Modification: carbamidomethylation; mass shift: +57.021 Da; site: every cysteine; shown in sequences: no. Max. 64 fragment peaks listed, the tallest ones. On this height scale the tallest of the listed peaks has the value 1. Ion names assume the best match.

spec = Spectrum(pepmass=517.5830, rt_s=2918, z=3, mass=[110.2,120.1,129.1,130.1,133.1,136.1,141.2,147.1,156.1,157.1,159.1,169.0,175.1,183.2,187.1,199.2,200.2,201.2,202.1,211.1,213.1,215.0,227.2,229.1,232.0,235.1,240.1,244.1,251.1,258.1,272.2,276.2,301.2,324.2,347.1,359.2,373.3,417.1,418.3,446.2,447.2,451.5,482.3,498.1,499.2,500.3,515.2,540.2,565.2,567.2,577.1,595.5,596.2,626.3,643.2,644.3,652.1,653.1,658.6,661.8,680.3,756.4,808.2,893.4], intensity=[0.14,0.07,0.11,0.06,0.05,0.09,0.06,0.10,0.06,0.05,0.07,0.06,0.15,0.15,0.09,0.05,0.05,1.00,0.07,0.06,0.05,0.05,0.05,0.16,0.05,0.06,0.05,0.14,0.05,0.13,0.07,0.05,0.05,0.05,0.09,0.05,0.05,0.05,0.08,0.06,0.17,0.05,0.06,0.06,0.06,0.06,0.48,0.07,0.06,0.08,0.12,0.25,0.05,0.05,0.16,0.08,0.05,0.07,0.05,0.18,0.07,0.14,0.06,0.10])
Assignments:
110.2  H immonium
159.1  W immonium
175.1  y1
201.2  a2
211.1  b2-H2O
229.1  b2
258.1  y4++
418.3  y3
447.2  y7++
515.2  y4
540.2  y9++
595.5  y10-H2O++ or b11++
626.3  y5-NH3
643.2  y5
644.3  y5 isotope
661.8  y11++
756.4  y6
893.4  y7
Peptide matches:
* DLDQGEHLQPGWR (confidence 99%)
Modified residues: none | Chemical formula: C67H99N21O22 | Calculated monoisotopic mass: 1549.7274 Da | Mass error: -0.1 ppm | Explained intensity: 53% | Backbone bonds with an ion: 8 of 12 | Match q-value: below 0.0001 | Measured neutral mass: 1549.727 Da

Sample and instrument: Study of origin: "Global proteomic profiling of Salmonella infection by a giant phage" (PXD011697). The sample was prepared from Salmonella phage SPN3US. Enzyme used for proteolysis: trypsin. Spectra were acquired on Orbitrap Fusion Lumos. Fragments were measured at unit resolution, so match them within 0.5 m/z.